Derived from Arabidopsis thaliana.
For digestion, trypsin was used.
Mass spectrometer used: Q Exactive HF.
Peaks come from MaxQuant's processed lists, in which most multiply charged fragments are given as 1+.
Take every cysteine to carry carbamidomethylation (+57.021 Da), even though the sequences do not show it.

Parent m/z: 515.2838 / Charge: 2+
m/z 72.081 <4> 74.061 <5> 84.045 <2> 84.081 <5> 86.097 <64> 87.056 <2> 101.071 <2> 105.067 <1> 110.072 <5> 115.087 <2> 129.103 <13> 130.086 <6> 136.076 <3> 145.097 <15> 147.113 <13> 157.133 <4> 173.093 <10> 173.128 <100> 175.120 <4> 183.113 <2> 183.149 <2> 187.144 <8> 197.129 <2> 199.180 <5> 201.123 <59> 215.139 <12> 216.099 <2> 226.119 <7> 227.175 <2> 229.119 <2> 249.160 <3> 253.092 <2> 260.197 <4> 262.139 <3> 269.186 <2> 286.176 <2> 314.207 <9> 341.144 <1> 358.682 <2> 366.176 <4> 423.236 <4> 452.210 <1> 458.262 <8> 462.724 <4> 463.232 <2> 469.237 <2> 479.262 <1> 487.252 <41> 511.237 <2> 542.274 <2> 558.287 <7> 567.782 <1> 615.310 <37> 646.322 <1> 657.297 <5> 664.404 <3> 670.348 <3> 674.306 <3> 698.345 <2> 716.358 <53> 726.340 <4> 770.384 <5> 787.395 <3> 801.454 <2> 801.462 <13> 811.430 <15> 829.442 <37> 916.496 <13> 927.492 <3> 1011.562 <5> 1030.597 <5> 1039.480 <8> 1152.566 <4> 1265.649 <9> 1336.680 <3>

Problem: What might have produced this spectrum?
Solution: SILTGAPQS(+27.99)K, fairly confident, 90%

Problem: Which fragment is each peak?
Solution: 173.128 = a2+, 86.097 = immonium L/I, 201.123 = b2+, 716.358 = y7+, 487.252 = y4+, 615.310 = y6+, 829.442 = y8+, 811.430 = y8-H2O+, 129.103 = y1-H2O+, 147.113 = y1+, 215.139 = LT internal, 314.207 = b3+, 187.144 = LT-CO internal, 226.119 = PQ internal, 558.287 = y5+, 130.086 = y1-NH3+, 84.081 = immonium K-NH3, 199.180 = IL-CO internal, 74.061 = immonium T, 262.139 = y2+, 469.237 = y4-H2O+, 101.071 = immonium Q, 84.045 = immonium Q-NH3, 183.113 = b2-H2O+, 227.175 = IL internal, 358.682 = y7++, 698.345 = y7-H2O+, 197.129 = LT-H2O internal, 341.144 = PQS(+27.99) internal

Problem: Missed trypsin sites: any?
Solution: Zero missed sites.

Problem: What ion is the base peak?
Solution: The ion observed at m/z 173.128 is a2+. It represents the first 2 residues (SI), charge 1+, minus CO.

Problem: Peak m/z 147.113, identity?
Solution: m/z 147.113: y1+, the last residue (K), charge 1+.